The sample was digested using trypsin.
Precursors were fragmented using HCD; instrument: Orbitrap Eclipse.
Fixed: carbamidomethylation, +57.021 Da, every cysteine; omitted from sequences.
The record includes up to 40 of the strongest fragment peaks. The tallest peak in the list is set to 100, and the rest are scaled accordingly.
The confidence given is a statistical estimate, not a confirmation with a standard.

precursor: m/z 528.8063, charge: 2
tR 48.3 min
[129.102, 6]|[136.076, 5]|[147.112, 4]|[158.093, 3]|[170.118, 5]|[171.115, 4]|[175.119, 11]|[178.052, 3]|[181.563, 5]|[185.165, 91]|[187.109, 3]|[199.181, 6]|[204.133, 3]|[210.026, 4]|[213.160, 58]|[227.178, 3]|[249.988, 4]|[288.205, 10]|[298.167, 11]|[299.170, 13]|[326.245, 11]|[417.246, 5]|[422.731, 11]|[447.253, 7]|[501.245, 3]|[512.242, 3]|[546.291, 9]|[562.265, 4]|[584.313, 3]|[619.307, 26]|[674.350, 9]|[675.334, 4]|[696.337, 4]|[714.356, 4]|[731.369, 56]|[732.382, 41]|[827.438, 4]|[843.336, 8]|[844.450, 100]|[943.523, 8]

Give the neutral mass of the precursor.
The expression (m/z − 1.00728) × 2 evaluates to 1055.598 Da.

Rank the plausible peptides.
1) LVLGQEELR [99%]

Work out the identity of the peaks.
  158.093 y1-NH3
  171.115 int. LG
  175.119 y1
  185.165 a2
  213.160 b2
  288.205 y2
  299.170 int. LGQ
  326.245 b3
  417.246 y3
  422.731 y7++
  546.291 y4
  674.350 y5
  731.369 y6
  827.438 y7-NH3
  844.450 y7
  943.523 y8

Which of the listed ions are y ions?
y1, y2, y3, y4, y5, y6, y7 and y8.